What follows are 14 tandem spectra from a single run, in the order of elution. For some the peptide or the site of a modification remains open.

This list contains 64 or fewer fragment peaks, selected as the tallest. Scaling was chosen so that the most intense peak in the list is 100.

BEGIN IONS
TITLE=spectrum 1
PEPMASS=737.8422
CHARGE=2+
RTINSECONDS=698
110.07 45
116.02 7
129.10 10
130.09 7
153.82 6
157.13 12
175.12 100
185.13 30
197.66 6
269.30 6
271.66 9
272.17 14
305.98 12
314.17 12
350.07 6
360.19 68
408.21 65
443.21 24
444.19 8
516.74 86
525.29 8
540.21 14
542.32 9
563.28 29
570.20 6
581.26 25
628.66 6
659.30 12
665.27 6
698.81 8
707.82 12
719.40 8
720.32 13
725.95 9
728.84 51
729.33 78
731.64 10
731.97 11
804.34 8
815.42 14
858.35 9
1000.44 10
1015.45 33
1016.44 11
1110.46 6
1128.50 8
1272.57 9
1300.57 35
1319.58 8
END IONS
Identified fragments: none
Plausible peptides: none found

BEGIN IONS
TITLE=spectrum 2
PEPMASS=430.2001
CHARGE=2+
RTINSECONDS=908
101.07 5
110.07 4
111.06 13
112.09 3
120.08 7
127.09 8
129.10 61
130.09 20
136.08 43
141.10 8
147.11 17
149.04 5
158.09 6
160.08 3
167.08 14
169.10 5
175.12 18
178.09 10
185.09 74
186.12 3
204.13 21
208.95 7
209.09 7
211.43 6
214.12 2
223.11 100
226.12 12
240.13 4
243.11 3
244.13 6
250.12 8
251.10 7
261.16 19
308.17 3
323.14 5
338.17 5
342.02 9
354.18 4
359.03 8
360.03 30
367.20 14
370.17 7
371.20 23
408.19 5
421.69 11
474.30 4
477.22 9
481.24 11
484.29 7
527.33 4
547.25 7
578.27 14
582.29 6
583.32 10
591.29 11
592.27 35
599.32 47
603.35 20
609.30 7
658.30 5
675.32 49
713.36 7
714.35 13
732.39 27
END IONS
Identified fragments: none
Plausible peptides: no reliable match

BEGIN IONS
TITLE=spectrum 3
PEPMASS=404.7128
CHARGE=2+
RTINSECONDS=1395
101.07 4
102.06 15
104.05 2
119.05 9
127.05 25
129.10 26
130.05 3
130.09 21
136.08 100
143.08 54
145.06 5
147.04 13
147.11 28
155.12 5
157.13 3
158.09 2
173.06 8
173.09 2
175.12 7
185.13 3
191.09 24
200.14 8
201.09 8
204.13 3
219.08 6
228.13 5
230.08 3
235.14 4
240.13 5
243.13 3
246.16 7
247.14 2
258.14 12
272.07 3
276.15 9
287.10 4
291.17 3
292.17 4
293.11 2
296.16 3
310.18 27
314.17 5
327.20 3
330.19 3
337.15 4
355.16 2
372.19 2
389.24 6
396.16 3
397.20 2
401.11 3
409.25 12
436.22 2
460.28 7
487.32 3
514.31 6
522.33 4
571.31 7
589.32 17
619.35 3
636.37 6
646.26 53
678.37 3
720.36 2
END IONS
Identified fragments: y(1) +K = 147.11, y(2) +Y = 310.18, y(3) +V = 409.25, y(4) +I = 522.33, y(5) +N = 636.37, b(2) +GD = 173.06, b(3) +N = 287.10, y(1)-18 = 129.10, y(1)-17 = 130.09, y(2)-18 = 292.17, y(5)-17 = 619.35, a(2) = 145.06, int(NIV) = 327.20, Imm-Y = 136.08
Plausible peptides:
* GDNIVYK (good, 90%)
Formula: C36H57N9O12
Calculated monoisotopic mass: 807.4127 Da
Explained intensity: 40%
Taxon: Clostridioides difficile
Apparently also in the isolation window: SMEALEK, charge 2, m/z 404.20; its peaks: b(2) = 219.08, y(2) = 276.15, y(3) = 389.24, y(4) = 460.28, y(5) = 589.32, y(6) = 720.36

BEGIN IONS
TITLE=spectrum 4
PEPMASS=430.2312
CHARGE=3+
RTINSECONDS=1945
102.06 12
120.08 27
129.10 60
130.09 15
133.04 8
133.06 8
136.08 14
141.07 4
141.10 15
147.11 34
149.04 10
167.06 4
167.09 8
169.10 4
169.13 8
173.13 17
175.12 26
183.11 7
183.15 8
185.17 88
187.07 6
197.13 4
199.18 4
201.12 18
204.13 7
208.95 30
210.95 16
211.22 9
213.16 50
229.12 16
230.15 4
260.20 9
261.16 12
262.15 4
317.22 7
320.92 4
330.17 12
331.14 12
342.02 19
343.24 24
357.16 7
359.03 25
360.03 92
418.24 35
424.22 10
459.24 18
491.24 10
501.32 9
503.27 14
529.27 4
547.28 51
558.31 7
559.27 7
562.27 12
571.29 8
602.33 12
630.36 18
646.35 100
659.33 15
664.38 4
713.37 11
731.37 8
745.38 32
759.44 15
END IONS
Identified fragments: y(1) +K = 147.11, y(3) +PV = 343.24, y(4) +C(+57.02) = 503.27, y(5) +V = 602.33, y(6) +E = 731.37, b(4) = 459.24, b(5) +V = 558.31, y(1)-18 = 129.10, y(1)-17 = 130.09, y(6)-18 = 713.37, precursor-18^3 = 424.22, Imm-E = 102.06, Imm-C(cam) = 133.04
Plausible peptides:
* KC(+57.02)AVVEVC(+57.02)PVK (good, 90%)
Formula: C55H97N15O16S2
Calculated monoisotopic mass: 1287.6679 Da
Explained intensity: 20%
Taxon: Clostridioides difficile
Apparently also in the isolation window: VLVEGVSR, charge 2, m/z 429.76; its peaks: y(1) = 175.12, b(2) = 213.16, y(2) = 262.15, y(4) = 418.24, y(5) = 547.28, y(6) = 646.35, y(7) = 759.44

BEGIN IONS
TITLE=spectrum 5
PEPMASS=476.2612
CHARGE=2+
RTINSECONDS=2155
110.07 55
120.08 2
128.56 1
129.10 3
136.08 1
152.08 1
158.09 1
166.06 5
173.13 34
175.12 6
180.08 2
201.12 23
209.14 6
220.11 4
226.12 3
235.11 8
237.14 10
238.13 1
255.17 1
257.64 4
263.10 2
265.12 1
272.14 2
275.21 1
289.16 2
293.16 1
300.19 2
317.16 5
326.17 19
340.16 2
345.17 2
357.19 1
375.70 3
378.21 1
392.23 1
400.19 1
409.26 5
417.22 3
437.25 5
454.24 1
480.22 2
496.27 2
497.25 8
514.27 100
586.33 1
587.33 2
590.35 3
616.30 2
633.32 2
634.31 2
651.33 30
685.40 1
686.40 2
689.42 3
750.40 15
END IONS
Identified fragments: y(2) +KK = 275.21, y(5) +SDI = 590.35, y(6) +V = 689.42, b(2) +DF = 263.10, y(1)-18 = 129.10, a(2) = 235.11, Imm-F = 120.08
Plausible peptides:
* DFVSDIKK (speculative, 35%)
* none of these (fair, 65%)

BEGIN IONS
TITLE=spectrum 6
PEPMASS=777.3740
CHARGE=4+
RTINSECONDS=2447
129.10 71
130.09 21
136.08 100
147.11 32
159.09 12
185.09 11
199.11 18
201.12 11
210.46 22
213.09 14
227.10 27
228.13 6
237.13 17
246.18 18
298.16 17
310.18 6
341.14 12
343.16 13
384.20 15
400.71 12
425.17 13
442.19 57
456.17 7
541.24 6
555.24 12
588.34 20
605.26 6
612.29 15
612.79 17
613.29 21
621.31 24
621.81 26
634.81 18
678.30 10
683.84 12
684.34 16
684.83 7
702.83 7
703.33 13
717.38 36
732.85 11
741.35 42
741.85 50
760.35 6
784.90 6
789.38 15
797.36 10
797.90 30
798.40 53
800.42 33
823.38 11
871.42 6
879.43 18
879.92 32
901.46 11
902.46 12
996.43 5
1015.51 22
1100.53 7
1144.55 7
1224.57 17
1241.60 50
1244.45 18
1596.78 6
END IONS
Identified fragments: none
Plausible peptides: unassigned

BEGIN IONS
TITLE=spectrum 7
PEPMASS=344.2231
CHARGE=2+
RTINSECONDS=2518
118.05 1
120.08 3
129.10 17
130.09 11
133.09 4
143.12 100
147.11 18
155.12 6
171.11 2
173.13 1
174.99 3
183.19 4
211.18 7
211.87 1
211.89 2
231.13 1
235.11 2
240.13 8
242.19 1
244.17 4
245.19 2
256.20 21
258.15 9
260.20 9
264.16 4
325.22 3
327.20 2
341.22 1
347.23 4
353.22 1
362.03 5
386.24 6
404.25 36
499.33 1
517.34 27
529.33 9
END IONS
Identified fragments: y(1) +K = 147.11, y(2) +L = 260.20, y(3) +S = 347.23, y(5) +GL = 517.34, b(2) +IG = 171.11, b(4) +GL = 341.22, y(1)-18 = 129.10, y(1)-17 = 130.09, y(2)-18 = 242.19, y(5)-18 = 499.33, a(2) = 143.12, int(GLS-18) = 240.13, int(GLS) = 258.15
Plausible peptides:
* IGGLSLK (tentative, 60%)
* none of these (tentative, 40%)

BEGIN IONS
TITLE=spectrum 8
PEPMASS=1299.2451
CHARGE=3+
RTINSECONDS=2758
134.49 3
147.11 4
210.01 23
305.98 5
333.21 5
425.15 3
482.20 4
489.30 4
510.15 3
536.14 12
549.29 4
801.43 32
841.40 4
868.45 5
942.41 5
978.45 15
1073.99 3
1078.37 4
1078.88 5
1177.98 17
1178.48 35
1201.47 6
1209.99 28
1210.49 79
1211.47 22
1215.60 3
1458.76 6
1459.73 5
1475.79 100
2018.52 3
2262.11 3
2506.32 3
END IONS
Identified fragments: none
Plausible peptides: no peptide assigned

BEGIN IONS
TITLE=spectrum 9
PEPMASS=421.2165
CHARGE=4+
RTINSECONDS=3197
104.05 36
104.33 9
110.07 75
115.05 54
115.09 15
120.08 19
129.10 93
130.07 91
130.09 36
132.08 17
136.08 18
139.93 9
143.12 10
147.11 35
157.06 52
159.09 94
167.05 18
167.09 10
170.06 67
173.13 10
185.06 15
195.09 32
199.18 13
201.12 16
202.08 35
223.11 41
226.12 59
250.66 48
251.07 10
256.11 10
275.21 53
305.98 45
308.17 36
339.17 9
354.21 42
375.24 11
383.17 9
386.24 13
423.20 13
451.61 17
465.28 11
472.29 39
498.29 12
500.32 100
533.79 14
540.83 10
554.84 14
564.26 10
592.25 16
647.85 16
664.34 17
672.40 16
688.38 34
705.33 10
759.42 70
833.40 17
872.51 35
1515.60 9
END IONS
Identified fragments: y(1) +K = 147.11, y(2) +K = 275.21, y(4) +PQ = 500.32, y(4)^2 = 250.66, y(6) +GM = 688.38, y(7) +A = 759.42, y(8) +L = 872.51, y(10)^2 +GH = 533.79, y(12)^2 +DL = 647.85, b(2) +SN = 202.08, y(1)-18 = 129.10, y(1)-17 = 130.09, y(3)-17 = 386.24, b(2)-17 = 185.06, int(GH-28) = 167.09, int(GH) = 195.09, int(PQ) = 226.12, int(LGH) = 308.17, int(PQK) = 354.21, int(DLGH) = 423.20, Imm-M = 104.05, Imm-H = 110.07, Imm-W = 159.09
Plausible peptides:
* SNWDLGHLAGMPQKK (firm, 99%)
Formula: C74H116N22O21S
Calculated monoisotopic mass: 1680.8406 Da
Explained intensity: 57%
Taxon: Clostridioides difficile

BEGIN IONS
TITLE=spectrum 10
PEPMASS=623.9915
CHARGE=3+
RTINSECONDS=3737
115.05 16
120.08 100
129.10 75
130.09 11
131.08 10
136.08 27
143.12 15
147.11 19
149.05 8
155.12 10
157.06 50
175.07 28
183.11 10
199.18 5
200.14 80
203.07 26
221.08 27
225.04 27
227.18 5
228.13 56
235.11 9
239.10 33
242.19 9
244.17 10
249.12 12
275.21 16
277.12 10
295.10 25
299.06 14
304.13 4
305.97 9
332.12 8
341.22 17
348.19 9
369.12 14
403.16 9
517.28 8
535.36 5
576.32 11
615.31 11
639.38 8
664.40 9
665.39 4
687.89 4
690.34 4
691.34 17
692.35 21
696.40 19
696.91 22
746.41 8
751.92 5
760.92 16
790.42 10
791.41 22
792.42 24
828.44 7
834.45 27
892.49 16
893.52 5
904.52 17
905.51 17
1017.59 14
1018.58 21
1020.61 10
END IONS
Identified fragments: y(1) +K = 147.11, y(2) +K = 275.21, y(4) +FL = 535.36, y(5) +E = 664.40, y(8) +KDI = 1020.61, y(11)^2 +GSL = 639.38, y(12)^2 +N = 696.40, y(13)^2 +E = 760.92, y(14)^2 +F = 834.45, b(2) +SD = 203.07, y(1)-18 = 129.10, y(1)-17 = 130.09, y(12)-17^2 = 687.89, y(13)-18^2 = 751.92, b(3)-18 = 332.12, a(2) = 175.07, Imm-F = 120.08, y(12)^2 13C = 696.91
Plausible peptides:
* SDFENGSLKDIEFLKK (firm, 99%)
Formula: C84H132N20O28
Calculated monoisotopic mass: 1868.9520 Da
Explained intensity: 35%
Taxon: Clostridioides difficile

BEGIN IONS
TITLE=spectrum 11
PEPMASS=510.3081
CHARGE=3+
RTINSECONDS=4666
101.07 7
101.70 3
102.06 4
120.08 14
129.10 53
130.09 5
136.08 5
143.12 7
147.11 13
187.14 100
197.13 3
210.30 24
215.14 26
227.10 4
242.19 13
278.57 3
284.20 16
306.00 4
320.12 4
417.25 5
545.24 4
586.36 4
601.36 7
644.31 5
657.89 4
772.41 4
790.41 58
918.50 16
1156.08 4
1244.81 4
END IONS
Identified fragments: y(1) +K = 147.11, y(4) +GNV = 417.25, y(7) +PFE = 790.41, y(8) +K = 918.50, y(11)^2 +GII = 601.36, y(12)^2 +L = 657.89, b(2) +TL = 215.14, y(1)-18 = 129.10, y(1)-17 = 130.09, y(7)-18 = 772.41, b(2)-18 = 197.13, a(2) = 187.14, int(IK) = 242.19, int(LLG) = 284.20, int(PFEGN) = 545.24, int(PFEGNV) = 644.31, Imm-E = 102.06, Imm-F = 120.08
Plausible peptides:
* TLLGIIKPFEGNVK (good, 90%)
Formula: C72H121N17O19
Calculated monoisotopic mass: 1527.9025 Da
Explained intensity: 83%
Taxon: Clostridioides difficile

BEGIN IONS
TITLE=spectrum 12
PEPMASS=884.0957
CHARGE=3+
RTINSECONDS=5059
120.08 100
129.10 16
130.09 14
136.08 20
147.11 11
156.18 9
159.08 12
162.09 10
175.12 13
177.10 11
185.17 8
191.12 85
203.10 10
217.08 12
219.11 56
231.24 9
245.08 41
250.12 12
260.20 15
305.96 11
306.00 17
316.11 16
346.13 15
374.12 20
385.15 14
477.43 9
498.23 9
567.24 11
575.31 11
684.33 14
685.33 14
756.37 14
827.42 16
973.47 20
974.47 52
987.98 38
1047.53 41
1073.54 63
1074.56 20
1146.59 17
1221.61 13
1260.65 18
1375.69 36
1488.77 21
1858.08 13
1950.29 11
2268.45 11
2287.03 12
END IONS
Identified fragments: y(1) +K = 147.11, y(2) +I = 260.20, y(5) +DAE = 575.31, y(9) = 1047.53, y(10) +V = 1146.59, y(11) +N = 1260.65, y(12) +D = 1375.69, y(13) +I = 1488.77, y(17)^2 = 987.98, b(2) +AF = 219.11, y(1)-18 = 129.10, y(1)-17 = 130.09, a(2) = 191.12, int(TD) = 217.08, int(DE) = 245.08, int(DAE) = 316.11, int(DEE) = 374.12, Imm-F = 120.08
Plausible peptides:
* AFTDAGIDEEIIDNVTNEKDAEIK (good, 90%)
Formula: C113H180N28O45
Calculated monoisotopic mass: 2649.2657 Da
Explained intensity: 55%
Taxon: Clostridioides difficile

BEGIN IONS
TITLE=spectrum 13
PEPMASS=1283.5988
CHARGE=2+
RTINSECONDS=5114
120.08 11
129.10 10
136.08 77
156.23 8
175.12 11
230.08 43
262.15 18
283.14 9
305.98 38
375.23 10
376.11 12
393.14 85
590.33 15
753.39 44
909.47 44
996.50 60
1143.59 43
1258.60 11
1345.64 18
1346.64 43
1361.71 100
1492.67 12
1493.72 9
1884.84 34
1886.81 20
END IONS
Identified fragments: none
Plausible peptides: not identified

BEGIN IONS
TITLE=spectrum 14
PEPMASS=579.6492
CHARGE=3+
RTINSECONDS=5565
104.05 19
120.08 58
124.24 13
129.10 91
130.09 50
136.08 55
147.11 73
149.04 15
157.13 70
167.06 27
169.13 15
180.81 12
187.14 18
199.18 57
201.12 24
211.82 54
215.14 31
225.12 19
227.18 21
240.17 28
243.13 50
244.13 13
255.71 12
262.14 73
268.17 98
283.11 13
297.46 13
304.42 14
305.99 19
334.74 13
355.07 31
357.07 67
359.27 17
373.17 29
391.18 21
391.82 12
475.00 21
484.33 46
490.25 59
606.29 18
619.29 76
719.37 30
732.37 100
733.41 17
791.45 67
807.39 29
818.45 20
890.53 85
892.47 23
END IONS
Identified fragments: y(1) +K = 147.11, y(2) +D = 262.14, y(3) +E = 391.18, y(4) +V = 490.25, y(5) +E = 619.29, y(6) +L = 732.37, b(2) +LS = 201.12, b(8) = 892.47, y(1)-18 = 129.10, y(1)-17 = 130.09, y(2)-18 = 244.13, y(3)-18 = 373.17, Imm-Y = 136.08
Plausible peptides:
* LSYKDIATLLEVEDK (firm, 99%)
Formula: C78H129N17O27
Calculated monoisotopic mass: 1735.9244 Da
Explained intensity: 37%
Taxon: Clostridioides difficile

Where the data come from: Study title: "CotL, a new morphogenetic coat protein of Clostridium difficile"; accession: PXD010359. This one is from Clostridioides difficile 630. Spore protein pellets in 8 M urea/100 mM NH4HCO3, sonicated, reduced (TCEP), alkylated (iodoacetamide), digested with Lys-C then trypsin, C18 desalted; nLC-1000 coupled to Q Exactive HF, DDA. Recorded for this sample: strain: 630; material: spores; extract: total spore proteins, urea 8 M. The protease used was trypsin. The instrument in this experiment was Q Exactive HF; ions were fragmented by HCD.